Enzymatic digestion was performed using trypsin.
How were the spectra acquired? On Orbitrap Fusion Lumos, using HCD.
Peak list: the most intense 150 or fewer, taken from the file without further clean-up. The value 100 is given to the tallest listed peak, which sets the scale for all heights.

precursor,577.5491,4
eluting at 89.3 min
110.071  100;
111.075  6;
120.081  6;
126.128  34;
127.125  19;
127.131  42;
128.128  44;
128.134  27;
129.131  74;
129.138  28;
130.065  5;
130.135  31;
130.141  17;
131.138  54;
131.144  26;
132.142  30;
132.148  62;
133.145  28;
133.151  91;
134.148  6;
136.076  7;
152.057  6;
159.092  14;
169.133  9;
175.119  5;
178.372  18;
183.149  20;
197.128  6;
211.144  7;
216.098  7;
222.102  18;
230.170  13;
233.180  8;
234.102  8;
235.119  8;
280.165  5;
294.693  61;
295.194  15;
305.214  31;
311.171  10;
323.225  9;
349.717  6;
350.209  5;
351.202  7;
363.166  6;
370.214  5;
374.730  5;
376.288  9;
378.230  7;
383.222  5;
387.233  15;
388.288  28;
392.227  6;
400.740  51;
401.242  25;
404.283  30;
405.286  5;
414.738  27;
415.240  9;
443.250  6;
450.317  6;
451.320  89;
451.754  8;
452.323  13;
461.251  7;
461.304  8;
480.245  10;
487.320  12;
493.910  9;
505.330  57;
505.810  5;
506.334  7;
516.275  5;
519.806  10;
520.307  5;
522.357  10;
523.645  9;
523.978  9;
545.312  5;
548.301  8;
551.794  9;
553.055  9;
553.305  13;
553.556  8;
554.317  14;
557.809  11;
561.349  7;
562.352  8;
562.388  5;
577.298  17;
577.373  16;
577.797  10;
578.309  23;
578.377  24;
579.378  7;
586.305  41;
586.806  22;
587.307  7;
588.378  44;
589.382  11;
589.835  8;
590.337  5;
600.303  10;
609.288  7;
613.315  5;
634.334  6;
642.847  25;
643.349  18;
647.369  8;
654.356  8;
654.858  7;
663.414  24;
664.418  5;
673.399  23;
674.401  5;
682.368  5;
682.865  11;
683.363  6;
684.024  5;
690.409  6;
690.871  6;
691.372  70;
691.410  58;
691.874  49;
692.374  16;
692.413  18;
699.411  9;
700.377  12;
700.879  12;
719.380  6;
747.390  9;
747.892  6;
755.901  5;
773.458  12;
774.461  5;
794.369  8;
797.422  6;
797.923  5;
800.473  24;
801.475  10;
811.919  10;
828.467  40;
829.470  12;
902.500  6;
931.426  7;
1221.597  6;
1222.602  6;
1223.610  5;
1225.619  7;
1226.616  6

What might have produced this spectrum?
[TMTpro]-VTWHPLS[Phospho]AEEGQHK[TMTpro]
ID confidence: very strong, 99%

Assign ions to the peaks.
imm H at 110.071, imm H M+1 at 111.075, reporter at 126.128, reporter at 127.125, reporter at 127.131, reporter at 128.128, reporter at 128.134, reporter at 129.131, reporter at 129.138, reporter at 130.135, reporter at 130.141, reporter at 131.138, reporter at 131.144, reporter at 132.142, reporter at 132.148, reporter at 133.145, reporter at 133.151, reporter at 134.148, imm W at 159.092, int. PL-CO at 183.149, int. PL at 211.144, int. HP at 235.119, y(2)++ at 294.693, y(2)++ M+1 at 295.194, intact tag at 305.214, y(3)-NH3++ at 350.209, a(1)+ at 376.288, y(4)++ at 387.233, b(1)+ at 404.283, b(1)+ M+1 at 405.286, b(4)++ at 414.738, b(4)++ M+1 at 415.240, y(1)+ at 451.320, y(5)++ at 451.754, y(1)+ M+1 at 452.323, b(2)-H2O+ at 487.320, y(10)+++ at 493.910, b(2)+ at 505.330, b(2)+ M+1 at 506.334, y(6)++ at 516.275, b(6)++ at 519.806, b(6)++ M+1 at 520.307, y(7)++ at 551.794, parent-H3PO4++++ at 553.055, parent-H3PO4++++ M+1 at 553.305, parent-H3PO4++++ M+2 at 553.556, b(7)-H3PO4++ at 554.317, y(8)-H3PO4++ at 586.305, y(8)-H3PO4++ M+1 at 586.806, y(8)-H3PO4++ M+2 at 587.307, y(2)+ at 588.378, y(2)+ M+1 at 589.382, b(8)-H3PO4++ at 589.835, b(8)-H3PO4++ M+1 at 590.337, y(9)-H3PO4++ at 642.847, y(9)-H3PO4++ M+1 at 643.349, b(9)-H3PO4++ at 654.356, b(9)-H3PO4++ M+1 at 654.858, a(3)+ at 663.414, a(3)+ M+1 at 664.418, b(3)-H2O+ at 673.399, b(3)-H2O+ M+1 at 674.401, y(10)-H3PO4++ at 691.372, b(3)+ at 691.410, y(10)-H3PO4++ M+1 at 691.874, y(10)-H3PO4++ M+2 at 692.374, b(3)+ M+1 at 692.413, y(3)-NH3+ at 699.411, b(11)-H3PO4++ at 747.390, b(11)-H3PO4++ M+1 at 747.892, y(4)+ at 773.458, y(4)+ M+1 at 774.461, a(4)+ at 800.473, a(4)+ M+1 at 801.475, b(4)+ at 828.467, b(4)+ M+1 at 829.470, y(5)+ at 902.500